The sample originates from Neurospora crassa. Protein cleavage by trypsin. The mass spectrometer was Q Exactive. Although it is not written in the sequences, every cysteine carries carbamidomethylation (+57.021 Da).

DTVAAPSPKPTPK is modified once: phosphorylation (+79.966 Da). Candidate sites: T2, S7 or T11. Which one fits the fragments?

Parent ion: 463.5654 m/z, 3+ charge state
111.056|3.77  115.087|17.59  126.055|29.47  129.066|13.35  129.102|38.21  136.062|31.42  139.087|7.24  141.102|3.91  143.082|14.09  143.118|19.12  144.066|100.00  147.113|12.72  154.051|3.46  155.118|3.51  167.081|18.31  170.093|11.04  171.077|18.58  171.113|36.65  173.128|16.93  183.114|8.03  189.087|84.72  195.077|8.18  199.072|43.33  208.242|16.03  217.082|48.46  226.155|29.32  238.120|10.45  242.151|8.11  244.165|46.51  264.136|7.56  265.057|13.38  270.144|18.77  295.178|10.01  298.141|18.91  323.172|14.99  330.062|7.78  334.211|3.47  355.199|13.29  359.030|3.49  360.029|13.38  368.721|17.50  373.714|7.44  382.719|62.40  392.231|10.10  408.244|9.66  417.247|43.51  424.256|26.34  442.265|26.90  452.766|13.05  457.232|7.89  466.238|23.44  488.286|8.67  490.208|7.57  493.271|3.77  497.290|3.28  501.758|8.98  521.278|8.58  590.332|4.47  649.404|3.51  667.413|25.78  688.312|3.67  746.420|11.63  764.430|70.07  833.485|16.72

The assignment to S7 agrees with y6 2+ at 334.211, y4 at 442.265 and y6 at 667.413, while the assignment to T11 does not. Modification at S7 explains b2 at 217.082, y8 2+ at 466.238 and y9 2+ at 501.758; modification at T2 does not. Result: site S7, DTVAAPS[+79.9663]PKPTPK.

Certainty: 0.99
Fragment annotation: 129.10: y1-H2O | 147.11: y1 | 189.09: a2 | 199.07: b2-H2O | 217.08: b2 | 226.16: y2-H2O | 242.15: int VAA | 244.17: y2 | 298.14: b3-H2O | 334.21: y6 2+ | 368.72: y7-H3PO4 2+ | 417.25: y8-H3PO4 2+ | 424.26: y4-H2O | 442.27: y4 | 452.77: y9-H3PO4 2+ | 457.23: y8-H2O 2+ | 466.24: y8 2+ | 488.29: y10-H3PO4 2+ | 490.21: int PS[+79.9663]PK | 501.76: y9 2+ | 649.40: y6-H2O | 667.41: y6 | 688.31: int PS[+79.9663]PKPT | 833.49: y8-H3PO4